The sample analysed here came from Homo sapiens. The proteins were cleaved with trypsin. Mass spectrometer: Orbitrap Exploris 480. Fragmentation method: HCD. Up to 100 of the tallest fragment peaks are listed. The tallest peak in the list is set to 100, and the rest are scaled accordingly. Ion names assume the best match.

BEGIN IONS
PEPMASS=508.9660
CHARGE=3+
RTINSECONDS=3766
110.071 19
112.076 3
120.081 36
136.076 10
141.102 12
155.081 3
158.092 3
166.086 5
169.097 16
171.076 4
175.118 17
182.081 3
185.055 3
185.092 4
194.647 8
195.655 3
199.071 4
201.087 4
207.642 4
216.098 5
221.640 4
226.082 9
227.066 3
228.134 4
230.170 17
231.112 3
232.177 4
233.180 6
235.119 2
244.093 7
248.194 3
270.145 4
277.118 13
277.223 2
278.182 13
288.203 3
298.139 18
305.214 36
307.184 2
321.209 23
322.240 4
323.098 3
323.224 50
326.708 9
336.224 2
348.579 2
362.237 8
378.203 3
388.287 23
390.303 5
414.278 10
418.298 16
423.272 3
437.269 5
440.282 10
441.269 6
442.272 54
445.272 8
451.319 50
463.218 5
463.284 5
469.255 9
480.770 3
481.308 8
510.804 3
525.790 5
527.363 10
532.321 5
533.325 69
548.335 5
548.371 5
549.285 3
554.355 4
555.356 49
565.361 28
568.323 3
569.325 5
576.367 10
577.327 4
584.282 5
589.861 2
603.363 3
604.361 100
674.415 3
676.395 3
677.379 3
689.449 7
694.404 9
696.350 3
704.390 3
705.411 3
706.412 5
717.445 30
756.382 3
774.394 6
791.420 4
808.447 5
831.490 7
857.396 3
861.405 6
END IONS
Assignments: [(451.32, "y1"), (565.36, "y2"), (694.40, "y3"), (808.45, "y4"), (418.30, "b1"), (533.33, "b2"), (604.36, "b3"), (717.45, "b4"), (831.49, "b5"), (548.34, "y2-NH3"), (676.40, "y3-H2O"), (677.38, "y3-NH3"), (791.42, "y4-NH3"), (390.30, "a1"), (576.37, "a3"), (689.45, "a4"), (305.21, "whole tag")]
Peptide: (tmtpro)-IDALNENK(tmtpro)
How sure: 0.99
Monoisotopic mass: 1523.8805 Da | Mass error: -2.8 ppm | Matched intensity: 36% | Bonds covered: 7 of 7 | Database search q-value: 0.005 | Protein: Beta-lactoglobulin (LGB, P02754) | Protein's organism: Bos taurus